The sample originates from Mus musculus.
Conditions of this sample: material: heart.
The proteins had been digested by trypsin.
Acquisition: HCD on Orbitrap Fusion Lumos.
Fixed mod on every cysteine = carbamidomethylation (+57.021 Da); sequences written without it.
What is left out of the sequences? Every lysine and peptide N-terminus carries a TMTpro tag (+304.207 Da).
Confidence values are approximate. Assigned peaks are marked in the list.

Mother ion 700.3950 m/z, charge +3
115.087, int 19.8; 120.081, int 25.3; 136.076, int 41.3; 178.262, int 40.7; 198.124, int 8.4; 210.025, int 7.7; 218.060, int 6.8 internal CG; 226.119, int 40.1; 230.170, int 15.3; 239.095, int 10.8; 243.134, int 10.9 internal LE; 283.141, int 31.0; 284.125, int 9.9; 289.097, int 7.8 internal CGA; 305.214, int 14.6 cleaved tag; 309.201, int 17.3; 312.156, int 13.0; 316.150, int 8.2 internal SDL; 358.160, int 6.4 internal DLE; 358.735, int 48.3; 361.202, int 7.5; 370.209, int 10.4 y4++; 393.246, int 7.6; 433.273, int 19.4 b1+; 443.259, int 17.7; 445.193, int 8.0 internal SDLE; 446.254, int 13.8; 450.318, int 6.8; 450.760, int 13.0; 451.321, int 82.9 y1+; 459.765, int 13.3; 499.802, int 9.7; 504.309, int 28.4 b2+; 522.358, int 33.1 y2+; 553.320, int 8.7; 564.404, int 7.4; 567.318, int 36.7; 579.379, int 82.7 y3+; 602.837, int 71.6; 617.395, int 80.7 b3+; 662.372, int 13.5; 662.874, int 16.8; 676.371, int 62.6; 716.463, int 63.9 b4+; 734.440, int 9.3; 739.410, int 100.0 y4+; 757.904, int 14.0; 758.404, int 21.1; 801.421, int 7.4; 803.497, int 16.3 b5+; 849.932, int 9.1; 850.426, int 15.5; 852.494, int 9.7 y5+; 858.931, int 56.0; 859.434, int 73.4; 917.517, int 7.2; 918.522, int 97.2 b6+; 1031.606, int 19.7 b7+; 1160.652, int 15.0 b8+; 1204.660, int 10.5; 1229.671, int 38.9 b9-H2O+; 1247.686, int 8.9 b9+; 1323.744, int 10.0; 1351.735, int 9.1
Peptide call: QALVSDLESICGAK - high, 99%
Molecular formula: C78[13C]14H157N19[15N]4O29S | Monoisotopic mass: 2098.1589 Da | Share of listed intensity explained: 47% | Taxon: Mus musculus | Residues the ladder does not order: none